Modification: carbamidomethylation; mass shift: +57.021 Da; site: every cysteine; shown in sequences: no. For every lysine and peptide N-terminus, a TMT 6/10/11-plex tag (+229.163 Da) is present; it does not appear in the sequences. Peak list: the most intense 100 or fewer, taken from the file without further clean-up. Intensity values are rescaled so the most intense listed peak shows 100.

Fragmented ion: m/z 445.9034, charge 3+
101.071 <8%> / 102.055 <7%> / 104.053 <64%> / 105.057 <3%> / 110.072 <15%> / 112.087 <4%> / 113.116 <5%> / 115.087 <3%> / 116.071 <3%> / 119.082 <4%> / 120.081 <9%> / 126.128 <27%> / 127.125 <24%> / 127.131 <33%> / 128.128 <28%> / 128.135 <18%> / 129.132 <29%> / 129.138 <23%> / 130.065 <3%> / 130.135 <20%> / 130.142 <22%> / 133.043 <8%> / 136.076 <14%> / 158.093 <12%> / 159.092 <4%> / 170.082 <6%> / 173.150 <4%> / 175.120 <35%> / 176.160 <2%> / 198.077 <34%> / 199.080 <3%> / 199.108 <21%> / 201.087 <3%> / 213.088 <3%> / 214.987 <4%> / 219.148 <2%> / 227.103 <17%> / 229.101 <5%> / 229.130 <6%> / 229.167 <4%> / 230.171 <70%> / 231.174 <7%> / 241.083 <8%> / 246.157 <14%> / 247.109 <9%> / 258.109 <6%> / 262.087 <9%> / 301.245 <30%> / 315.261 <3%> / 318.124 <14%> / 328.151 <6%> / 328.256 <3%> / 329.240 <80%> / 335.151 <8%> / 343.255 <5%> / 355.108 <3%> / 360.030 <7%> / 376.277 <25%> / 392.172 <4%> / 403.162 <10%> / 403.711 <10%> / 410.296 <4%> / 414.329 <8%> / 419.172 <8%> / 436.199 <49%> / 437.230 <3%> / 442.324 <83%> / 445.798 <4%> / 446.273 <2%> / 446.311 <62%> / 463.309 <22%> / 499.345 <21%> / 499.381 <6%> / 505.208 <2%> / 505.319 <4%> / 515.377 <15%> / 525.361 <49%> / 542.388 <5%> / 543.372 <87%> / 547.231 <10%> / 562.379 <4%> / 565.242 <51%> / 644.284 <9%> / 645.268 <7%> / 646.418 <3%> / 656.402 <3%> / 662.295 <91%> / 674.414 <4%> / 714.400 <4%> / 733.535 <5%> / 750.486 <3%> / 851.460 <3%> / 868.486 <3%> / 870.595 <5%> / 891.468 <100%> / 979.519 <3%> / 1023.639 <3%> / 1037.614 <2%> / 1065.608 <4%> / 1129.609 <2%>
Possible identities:
  VLTMPETCR (99%)
Explained intensity: 68% | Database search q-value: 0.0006 | Protein match: 26S proteasome non-ATPase regulatory subunit 1 (PSMD1, Q99460) | Protein positions: 891-899 | Taxon: Homo sapiens | Precursor neutral mass: 1334.688 Da
Peak annotations:
- y1, 175.120
- y2, 335.151
- y3, 436.199
- y4, 565.242
- y5, 662.295
- b1, 329.240
- b2, 442.324
- b3, 543.372
- b4, 674.414
- y1-NH3, 158.093
- y2-NH3, 318.124
- y3-NH3, 419.172
- y4-H2O, 547.231
- y5-H2O, 644.284
- y5-NH3, 645.268
- b3-H2O, 525.361
- b4-H2O, 656.402
- a1, 301.245
- a2, 414.329
- a3, 515.377
- a4, 646.418
- int. PE-CO, 199.108
- int. PE, 227.103
- int. MP, 229.101
- int. TC, 262.087
- int. PET, 328.151
- imm(E), 102.055
- imm(M), 104.053
- imm(R-NH3), 112.087
- imm(C(cam)), 133.043
- whole tag, 230.171
- reporter ion, 126.128
- reporter ion, 127.125
- reporter ion, 127.131
- reporter ion, 128.128
- reporter ion, 128.135
- reporter ion, 129.132
- reporter ion, 129.138
- reporter ion, 130.135
- reporter ion, 130.142
- imm(M) isotope, 105.057
- whole tag isotope, 231.174

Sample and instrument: The specimen is from Homo sapiens. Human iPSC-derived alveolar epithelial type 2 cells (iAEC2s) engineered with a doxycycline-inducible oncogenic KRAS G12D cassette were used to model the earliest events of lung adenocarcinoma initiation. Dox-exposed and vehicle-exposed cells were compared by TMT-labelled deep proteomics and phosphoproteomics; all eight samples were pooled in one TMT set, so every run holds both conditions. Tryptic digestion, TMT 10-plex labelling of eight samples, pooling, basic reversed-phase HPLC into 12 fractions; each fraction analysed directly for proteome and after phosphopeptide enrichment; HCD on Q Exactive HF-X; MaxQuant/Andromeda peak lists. Experimental condition: strain: iPSC line with NKX2-1 GFP and SFTPC tdTomato reporters; material: iPSC-derived alveolar epithelial type 2 cells; genotype: doxycycline-inducible KRAS G12D in AAVS1; extract: whole proteome; tmt mix: doxycycline vs vehicle. Enzymatic digestion was performed using trypsin. The mass spectrometer was Q Exactive HF-X. Peaks come from MaxQuant's processed lists, in which most multiply charged fragments are given as 1+.